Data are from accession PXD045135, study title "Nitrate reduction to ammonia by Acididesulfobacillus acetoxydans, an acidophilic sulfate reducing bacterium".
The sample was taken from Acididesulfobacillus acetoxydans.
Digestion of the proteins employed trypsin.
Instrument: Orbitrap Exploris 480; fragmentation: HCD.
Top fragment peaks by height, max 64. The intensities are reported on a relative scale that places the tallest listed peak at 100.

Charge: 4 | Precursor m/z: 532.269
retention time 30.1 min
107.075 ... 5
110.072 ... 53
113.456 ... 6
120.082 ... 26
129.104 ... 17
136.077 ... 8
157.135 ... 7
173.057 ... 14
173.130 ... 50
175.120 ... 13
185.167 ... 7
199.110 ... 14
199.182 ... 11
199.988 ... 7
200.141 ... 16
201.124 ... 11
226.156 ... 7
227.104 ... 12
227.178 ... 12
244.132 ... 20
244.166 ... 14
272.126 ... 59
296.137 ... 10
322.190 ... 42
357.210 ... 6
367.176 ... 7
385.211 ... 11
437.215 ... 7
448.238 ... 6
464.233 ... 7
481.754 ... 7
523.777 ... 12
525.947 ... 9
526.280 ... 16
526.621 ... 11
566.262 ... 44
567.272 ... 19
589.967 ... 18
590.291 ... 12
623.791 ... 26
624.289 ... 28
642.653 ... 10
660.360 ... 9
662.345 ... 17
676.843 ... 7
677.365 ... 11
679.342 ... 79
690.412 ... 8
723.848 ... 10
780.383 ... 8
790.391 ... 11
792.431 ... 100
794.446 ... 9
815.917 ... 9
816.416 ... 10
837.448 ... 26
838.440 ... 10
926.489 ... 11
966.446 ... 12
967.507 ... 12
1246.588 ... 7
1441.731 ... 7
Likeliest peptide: SLASHALSIFGDHQDVMAAR
How sure: 99%
Lower-ranked matches: none close
Chemical formula: C91H144N28O29S | Monoisotopic mass: 2125.0375 Da | Intensity explained: 33% | Organism: Acididesulfobacillus acetoxydans | Precursor neutral mass: 2125.047 Da
Ions assigned: 175.120: y1 +R, 448.238: y4 +MAA, 662.345: y6 +DV, 790.391: y7 +Q, 464.233: y8²⁺ +H, 367.176: y10³⁺ +GD, 1246.588: y11 +F, 623.791: y11²⁺, 723.848: y13²⁺ +SI, 780.383: y14²⁺ +L, 815.917: y15²⁺ +A, 589.967: y16³⁺ +H, 642.653: y18³⁺ +AS, 201.124: b2 +SL, 173.130: a2, 244.166: a3, 296.137: internal ASH, 110.072: imm(H), 120.082: imm(F), 624.289: y11²⁺ 13C, 816.416: y15²⁺ 13C
Another precursor seems to contribute: DGVLLEDFR (2+, m/z 532.28): 173.057: b2, 272.126: b3, 322.190: y2, 385.211: b4, 437.215: y3, 566.262: y4, 679.342: y5, 792.431: y6